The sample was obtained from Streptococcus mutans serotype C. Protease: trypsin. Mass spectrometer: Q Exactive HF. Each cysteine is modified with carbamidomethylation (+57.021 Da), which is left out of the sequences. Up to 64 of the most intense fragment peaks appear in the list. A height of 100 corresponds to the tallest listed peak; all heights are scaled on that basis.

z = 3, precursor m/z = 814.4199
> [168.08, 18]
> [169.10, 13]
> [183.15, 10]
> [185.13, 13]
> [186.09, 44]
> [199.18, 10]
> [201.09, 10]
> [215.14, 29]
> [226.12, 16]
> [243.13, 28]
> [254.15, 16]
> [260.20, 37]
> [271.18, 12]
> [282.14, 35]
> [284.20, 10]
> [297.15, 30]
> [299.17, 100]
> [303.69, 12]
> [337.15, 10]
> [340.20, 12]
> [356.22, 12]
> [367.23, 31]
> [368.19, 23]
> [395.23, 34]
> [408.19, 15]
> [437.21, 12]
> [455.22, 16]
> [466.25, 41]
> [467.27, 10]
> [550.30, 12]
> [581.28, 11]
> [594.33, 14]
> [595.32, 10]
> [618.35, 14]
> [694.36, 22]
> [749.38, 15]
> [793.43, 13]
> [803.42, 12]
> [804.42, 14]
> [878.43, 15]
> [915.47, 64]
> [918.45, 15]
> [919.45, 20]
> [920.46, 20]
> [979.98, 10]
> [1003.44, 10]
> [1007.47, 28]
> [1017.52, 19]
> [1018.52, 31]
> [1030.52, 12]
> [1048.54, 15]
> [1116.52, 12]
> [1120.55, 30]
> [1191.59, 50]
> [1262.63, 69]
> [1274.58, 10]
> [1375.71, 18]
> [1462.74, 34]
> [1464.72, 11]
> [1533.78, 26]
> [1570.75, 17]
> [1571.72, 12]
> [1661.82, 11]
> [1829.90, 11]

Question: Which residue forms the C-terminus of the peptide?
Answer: Lysine, symbol K.

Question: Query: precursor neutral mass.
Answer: 2440.238 Da. Working: subtract the proton mass 1.00728 from the m/z, then multiply by 3.

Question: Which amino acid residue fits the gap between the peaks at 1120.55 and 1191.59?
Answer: gap=71.04; residue=alanine (A); residue mass=71.04

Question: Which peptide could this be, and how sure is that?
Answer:
1. QGIIAEPAGAASIAALEEMKDDIK	strong, 90%

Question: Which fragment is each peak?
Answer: 260.20: y2, 618.35: y5, 749.38: y6, 878.43: y7, 1007.47: y8, 1120.55: y9, 1191.59: y10, 1262.63: y11, 1375.71: y12, 1462.74: y13, 1533.78: y14, 915.47: y18++, 979.98: y19++, 186.09: b2, 299.17: b3, 168.08: b2-H2O, 282.14: b3-NH3, 395.23: b4-NH3, 594.33: b6-H2O, 1048.54: b12-H2O, 271.18: a3, 169.10: int PA, 185.13: int IA, 201.09: int AE, 215.14: int LE-CO, 226.12: int PAG, 243.13: int LE, 284.20: int GII, 297.15: int PAGA, 368.19: int PAGAA, 455.22: int PAGAAS

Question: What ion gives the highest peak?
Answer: The m/z 299.17 peak is b3, meaning the first 3 residues (QGI), charge 1+.

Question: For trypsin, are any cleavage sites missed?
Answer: The number of missed sites is 1: after K20.

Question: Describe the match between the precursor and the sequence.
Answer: Error -5.8 ppm vs. calculated m/z 814.4246.